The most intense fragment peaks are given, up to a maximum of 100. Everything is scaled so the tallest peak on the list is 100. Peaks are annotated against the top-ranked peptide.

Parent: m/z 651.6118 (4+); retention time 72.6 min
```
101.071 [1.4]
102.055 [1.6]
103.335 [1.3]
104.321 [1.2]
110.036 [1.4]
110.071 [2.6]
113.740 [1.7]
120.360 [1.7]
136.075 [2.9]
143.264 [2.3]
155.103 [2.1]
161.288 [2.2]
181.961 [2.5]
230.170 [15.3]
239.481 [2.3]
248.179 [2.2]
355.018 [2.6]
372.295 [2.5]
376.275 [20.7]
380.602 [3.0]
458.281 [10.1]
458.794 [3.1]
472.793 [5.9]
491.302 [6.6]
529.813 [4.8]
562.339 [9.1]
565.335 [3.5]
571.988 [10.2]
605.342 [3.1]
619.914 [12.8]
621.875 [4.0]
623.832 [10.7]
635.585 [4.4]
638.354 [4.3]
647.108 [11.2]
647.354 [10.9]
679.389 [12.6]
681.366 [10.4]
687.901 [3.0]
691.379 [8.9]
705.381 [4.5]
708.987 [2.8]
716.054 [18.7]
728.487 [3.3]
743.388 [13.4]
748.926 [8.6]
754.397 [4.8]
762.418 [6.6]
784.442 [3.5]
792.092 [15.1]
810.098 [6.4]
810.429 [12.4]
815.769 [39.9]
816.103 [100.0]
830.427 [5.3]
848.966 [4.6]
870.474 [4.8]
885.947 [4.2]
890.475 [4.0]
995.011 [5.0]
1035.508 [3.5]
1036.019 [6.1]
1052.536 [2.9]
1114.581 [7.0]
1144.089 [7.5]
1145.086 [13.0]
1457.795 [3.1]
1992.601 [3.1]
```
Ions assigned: y1 +K(tmt) at 376.275 | y2 +D at 491.302 | y3 +A at 562.339 | y4 +E at 691.379 | y5 +A at 762.418 | y6 +Q at 890.475 | y9(2+) +RAE at 623.832 | y13(2+) at 830.427 | y15(3+) +K(tmt)E at 716.054 | y16(3+) +D at 754.397 | b2 +(tmt)-LD at 458.281 | b4(2+) +K(tmt)E at 472.793 | b5(2+) +N at 529.813 | b6(2+) +A at 565.335 | b7(2+) +L at 621.875 | b8(2+) +D at 679.389 | b11(3+) +RAE at 571.988 | b13(3+) +QA at 638.354 | b14(3+) +E at 681.366 | b16(2+) +AD at 1114.581 | b16(3+) at 743.388 | y14-H2O(2+) at 885.947 | b9-NH3(2+) at 748.926 | b10-NH3(2+) at 784.442 | b11-NH3(2+) at 848.966 | precursor-H2O(4+) at 647.108 | precursor-NH3(4+) at 647.354 | imm(Q) at 101.071 | imm(E) at 102.055 | whole tag at 230.170
Call: (tmt)-LDK(tmt)ENALDRAEQAEADK(tmt)
ID confidence: possible, 50%
Other possibilities: (tmt)-LDK(tmt)ENAIDRAEQAEADK(tmt) [possible, 50%]

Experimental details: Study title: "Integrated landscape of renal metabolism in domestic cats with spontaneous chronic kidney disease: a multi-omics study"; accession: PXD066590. Biological source: Felis catus. Recorded for this sample: material: kidney medulla. Proteins were cut into peptides with trypsin. MS instrument: Orbitrap Fusion Lumos.